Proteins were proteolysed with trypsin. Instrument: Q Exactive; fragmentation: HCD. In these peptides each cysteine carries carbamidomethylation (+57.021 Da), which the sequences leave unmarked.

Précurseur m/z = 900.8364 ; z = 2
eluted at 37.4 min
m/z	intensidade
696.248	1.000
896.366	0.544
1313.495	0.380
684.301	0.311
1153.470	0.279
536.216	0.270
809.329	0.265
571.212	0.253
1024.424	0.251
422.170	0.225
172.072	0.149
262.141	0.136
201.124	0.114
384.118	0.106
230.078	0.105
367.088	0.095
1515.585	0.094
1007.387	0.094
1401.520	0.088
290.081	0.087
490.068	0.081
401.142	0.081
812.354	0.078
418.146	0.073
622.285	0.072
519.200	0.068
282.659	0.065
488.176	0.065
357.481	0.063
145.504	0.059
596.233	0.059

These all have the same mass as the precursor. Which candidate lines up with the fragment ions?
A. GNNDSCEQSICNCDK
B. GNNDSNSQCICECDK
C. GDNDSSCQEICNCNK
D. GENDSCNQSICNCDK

Answer: A

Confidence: 99%
Peak identities: 262.14 y(2) +DK | 422.17 y(3) +C | 536.22 y(4) +N | 696.25 y(5) +C | 809.33 y(6) +I | 896.37 y(7) +S | 1024.42 y(8) +Q | 1153.47 y(9) +E | 1313.50 y(10) +C | 172.07 b(2) +GN | 401.14 b(4) +ND | 488.18 b(5) +S | 1007.39 y(8)-NH3 | 384.12 b(4)-NH3 | 201.12 internal SI | 230.08 internal ND | 290.08 internal CE